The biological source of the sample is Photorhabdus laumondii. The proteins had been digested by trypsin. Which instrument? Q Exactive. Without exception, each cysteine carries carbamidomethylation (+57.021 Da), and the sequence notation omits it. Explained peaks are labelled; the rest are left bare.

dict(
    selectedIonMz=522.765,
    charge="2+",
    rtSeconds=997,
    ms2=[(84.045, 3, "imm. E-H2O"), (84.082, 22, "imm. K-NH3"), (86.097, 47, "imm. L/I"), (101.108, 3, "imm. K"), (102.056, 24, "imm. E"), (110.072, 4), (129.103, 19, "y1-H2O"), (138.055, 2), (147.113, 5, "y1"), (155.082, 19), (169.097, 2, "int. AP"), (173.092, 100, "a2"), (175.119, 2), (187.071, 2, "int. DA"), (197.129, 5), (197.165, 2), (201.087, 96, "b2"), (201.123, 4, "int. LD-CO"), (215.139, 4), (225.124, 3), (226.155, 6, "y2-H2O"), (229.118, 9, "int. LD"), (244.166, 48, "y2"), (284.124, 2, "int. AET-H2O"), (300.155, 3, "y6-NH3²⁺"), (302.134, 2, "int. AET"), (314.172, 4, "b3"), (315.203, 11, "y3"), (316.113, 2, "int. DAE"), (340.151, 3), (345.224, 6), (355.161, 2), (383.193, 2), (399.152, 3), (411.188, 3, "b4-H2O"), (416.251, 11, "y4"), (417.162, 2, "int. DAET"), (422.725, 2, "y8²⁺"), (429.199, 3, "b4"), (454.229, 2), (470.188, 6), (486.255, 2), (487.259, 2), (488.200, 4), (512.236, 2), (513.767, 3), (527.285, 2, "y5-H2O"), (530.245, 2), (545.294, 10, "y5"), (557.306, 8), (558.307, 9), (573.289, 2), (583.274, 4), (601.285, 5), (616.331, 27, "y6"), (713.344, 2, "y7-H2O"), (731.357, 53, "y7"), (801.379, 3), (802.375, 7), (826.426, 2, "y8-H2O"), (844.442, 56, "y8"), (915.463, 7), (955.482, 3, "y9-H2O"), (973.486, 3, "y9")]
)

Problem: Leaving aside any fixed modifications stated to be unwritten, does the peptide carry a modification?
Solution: Negative.

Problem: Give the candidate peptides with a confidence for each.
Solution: AELDAETAPK
Certainty: 99%
Probably co-isolated: KLEDPDGIR/2 at m/z 521.78, with y1 175.12, y3 345.22, b4 486.26, y5 557.31, y7 801.38